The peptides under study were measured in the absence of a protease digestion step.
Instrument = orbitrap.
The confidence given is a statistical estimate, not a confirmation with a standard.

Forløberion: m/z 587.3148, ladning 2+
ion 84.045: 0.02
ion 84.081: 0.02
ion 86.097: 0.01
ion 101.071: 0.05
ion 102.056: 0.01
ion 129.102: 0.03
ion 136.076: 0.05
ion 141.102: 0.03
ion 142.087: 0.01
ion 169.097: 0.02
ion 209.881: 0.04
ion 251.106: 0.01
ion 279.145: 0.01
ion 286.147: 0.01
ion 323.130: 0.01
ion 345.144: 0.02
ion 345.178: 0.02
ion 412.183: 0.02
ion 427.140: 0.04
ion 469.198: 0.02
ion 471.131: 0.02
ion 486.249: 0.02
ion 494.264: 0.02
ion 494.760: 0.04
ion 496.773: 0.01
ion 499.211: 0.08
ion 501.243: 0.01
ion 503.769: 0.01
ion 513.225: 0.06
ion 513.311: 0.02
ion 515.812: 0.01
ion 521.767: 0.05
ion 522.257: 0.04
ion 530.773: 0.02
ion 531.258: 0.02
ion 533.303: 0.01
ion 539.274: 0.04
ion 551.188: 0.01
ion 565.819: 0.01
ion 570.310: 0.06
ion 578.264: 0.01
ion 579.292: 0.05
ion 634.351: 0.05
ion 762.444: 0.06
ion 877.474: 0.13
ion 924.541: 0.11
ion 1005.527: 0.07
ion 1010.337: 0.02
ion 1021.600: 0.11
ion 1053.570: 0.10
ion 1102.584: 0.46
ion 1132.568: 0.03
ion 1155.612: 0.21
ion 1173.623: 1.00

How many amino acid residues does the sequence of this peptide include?
11 amino acid residues.

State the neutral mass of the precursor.
Using (m/z − 1.00728) × 2, the mass is 1172.615 Da.

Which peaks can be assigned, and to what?
1173.62: precursor
1102.58: y10
877.47: y8
1005.53: y9
762.44: y7
521.77: b10^2
634.35: y6
101.07: Q immonium
494.76: y9-NH3^2
141.10: a2
486.25: b9^2
345.18: internal DKT
412.18: b4
494.26: y9-H2O^2
84.05: Q-NH3 immonium
84.08: K-NH3 immonium
169.10: b2
86.10: L/I immonium
533.30: y5
279.15: b3-H2O

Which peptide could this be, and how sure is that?
APQDKTSRSAL (0.99)

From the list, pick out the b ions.
b2, b4, b9 and b10.

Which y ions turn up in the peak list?
y5, y6, y7, y8, y9 and y10.

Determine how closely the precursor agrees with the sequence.
We calculate m/z 587.3148, so the error is +0.1 ppm.

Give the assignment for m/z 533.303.
The peak at m/z 533.303 is y5: the last 5 residues (SRSAL), charge 1+.